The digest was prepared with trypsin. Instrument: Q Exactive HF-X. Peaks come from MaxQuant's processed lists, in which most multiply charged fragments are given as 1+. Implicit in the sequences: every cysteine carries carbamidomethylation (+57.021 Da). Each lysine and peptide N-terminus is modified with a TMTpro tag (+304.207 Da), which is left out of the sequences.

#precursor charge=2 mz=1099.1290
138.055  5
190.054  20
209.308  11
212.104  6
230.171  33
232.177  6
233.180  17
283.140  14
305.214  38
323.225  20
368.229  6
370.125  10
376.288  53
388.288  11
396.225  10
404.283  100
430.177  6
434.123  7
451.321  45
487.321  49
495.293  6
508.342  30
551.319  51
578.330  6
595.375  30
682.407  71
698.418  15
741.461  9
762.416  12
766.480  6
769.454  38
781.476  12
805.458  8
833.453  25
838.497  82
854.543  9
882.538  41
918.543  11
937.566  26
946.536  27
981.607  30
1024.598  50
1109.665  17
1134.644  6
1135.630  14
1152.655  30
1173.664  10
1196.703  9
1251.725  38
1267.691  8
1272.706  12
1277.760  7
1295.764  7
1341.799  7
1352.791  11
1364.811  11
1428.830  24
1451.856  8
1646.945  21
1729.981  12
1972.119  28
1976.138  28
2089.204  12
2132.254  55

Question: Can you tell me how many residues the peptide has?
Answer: It has 16 residues.

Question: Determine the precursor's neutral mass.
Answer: By the relation M = (m/z − 1.00728) × 2, M is 2196.243 Da.

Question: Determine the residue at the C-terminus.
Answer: Lysine (K).

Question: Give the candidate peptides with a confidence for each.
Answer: VM[Oxidation]PNAIVQSVGVSSGK 99%

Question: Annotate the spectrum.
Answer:
PN internal: 212.104
PNA internal: 283.140
cleaved tag: 305.214
a1: 376.288
PNAI internal: 396.225
b1: 404.283
M[Oxidation]PNA internal: 430.177
y1: 451.321
b2-CH4SO: 487.321
PNAIV internal: 495.293
y2: 508.342
b2: 551.319
y3: 595.375
y4: 682.407
b4-CH4SO: 698.418
b4: 762.416
b5-CH4SO: 769.454
y5: 781.476
a5: 805.458
b5: 833.453
y6: 838.497
b6-CH4SO: 882.538
a6: 918.543
y7: 937.566
b6: 946.536
b7-CH4SO: 981.607
y8: 1024.598
b8-CH4SO: 1109.665
y9-H2O: 1134.644
y9-NH3: 1135.630
y9: 1152.655
b8: 1173.664
b9-CH4SO: 1196.703
y10: 1251.725
b10-CH4SO: 1295.764
b11-CH4SO: 1352.791
y11: 1364.811
b12-CH4SO: 1451.856
y14: 1646.945
y15-CH4SO: 1729.981

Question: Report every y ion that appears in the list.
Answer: y1, y2, y3, y4, y5, y6, y7, y8, y9, y10, y11 and y14.